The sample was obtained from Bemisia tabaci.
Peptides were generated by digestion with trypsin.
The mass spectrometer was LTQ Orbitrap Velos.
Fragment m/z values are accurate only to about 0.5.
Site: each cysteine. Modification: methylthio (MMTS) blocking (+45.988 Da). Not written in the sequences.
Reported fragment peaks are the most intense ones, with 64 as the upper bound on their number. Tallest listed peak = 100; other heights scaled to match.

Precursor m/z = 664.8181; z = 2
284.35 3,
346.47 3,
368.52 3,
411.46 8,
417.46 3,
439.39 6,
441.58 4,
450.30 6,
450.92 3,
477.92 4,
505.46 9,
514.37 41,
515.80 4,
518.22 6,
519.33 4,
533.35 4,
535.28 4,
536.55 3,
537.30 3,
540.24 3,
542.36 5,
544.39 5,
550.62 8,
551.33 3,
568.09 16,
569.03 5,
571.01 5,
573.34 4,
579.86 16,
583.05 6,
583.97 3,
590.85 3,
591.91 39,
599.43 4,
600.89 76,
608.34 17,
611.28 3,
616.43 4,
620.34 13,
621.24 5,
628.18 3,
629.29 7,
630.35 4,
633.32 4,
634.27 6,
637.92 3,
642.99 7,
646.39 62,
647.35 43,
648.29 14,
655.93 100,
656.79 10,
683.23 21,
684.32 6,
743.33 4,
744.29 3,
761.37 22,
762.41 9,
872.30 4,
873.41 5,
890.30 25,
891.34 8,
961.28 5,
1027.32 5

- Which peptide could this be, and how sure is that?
  LGMHEDTQNRK
Conf.: very likely
Could also be: -

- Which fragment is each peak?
  514.37,y8²⁺
568.09,b5
569.03,b5 iso1
579.86,y9²⁺
591.91,b10²⁺
608.34,y10²⁺
629.29,y5-NH3
646.39,y5
655.93,precursor-H2O²⁺
683.23,b6
684.32,b6 iso1
743.33,y6-H2O
761.37,y6
762.41,y6 iso1
872.30,y7-H2O
873.41,y7-NH3
890.30,y7
891.34,y7 iso1
1027.32,y8

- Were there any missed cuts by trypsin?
  Total missed: 1 (after R10).

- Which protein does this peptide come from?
  Heat shock protein 83 (BEMITA_LOCUS5764, A0A7S5HGN0), residues 431 to 441.